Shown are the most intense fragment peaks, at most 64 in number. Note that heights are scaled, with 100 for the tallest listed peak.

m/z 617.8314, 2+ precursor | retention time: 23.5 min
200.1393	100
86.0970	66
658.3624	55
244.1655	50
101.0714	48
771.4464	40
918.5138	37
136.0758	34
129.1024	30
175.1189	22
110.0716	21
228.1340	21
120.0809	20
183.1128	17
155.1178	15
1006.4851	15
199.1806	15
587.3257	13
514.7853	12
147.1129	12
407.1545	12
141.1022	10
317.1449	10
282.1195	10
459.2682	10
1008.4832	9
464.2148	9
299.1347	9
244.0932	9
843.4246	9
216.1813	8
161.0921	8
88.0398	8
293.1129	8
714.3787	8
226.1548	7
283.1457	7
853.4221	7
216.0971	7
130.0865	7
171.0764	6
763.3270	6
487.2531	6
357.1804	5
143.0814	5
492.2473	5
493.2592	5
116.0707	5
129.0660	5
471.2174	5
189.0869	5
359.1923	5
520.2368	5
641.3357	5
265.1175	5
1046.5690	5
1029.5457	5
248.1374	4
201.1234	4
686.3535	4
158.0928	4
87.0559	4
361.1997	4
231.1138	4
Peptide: TSQFIAQNGIR, probability 99%
Calculated monoisotopic mass: 1233.6466 Da
Precursor error: +1.3 ppm
Bond coverage: 7 of 10
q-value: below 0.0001
Taxon: Echinococcus multilocularis
Labelled peaks: immonium L/I 86.0970, y6 658.3624, immonium Q 101.0714, y7 771.4464, y8 918.5138, y1 175.1189, immonium F 120.0809, y5 587.3257, b3 317.1449, y4 459.2682, b4 464.2148, b3-H2O 299.1347, a2 161.0921, b2-H2O 171.0764, b2 189.0869, y6-NH3 641.3357, y9 1046.5690, y9-NH3 1029.5457, y1-NH3 158.0928, immonium N 87.0559

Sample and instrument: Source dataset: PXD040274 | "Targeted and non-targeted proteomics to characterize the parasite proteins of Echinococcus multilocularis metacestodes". Sample source (organism): Echinococcus multilocularis. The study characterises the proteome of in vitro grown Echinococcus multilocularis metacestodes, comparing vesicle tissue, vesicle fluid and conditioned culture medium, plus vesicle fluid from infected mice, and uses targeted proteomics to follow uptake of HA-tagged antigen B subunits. Sample details: material: metacestode vesicle tissue; method: nanoLC C18, Q Exactive, data-dependent label-free. The protease used was trypsin. Fragmentation: HCD.